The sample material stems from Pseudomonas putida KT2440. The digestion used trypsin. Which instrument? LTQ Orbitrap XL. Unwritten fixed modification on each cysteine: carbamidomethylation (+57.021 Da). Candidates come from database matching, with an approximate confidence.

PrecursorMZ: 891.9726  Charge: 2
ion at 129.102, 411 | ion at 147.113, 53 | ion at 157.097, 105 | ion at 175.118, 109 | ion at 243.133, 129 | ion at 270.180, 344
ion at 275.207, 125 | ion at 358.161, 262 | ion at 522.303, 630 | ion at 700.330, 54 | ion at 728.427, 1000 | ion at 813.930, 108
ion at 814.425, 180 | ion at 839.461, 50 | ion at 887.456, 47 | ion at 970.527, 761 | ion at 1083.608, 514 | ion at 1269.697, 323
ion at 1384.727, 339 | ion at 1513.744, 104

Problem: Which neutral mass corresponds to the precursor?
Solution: It comes to 1781.931 Da, via (m/z − 1.00728) × 2.

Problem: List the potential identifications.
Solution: GVLEDWLNQPENLKK (almost certain, 99%)

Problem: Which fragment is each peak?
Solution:
728.427,y6+
970.527,y8+
1083.608,y9+
129.102,a2+
270.180,b3+
1384.727,y11+
1269.697,y10+
358.161,LED internal
814.425,y13++ isotope
243.133,LE internal
275.207,y2+
813.930,y13++
157.097,b2+
1513.744,y12+
700.330,b6+
147.113,y1+
839.461,y7-NH3+

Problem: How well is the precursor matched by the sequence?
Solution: theoretical_mz=891.9729; error=-0.3 ppm.

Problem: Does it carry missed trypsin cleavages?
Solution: Cleavage did not occur after K14; the total is 1.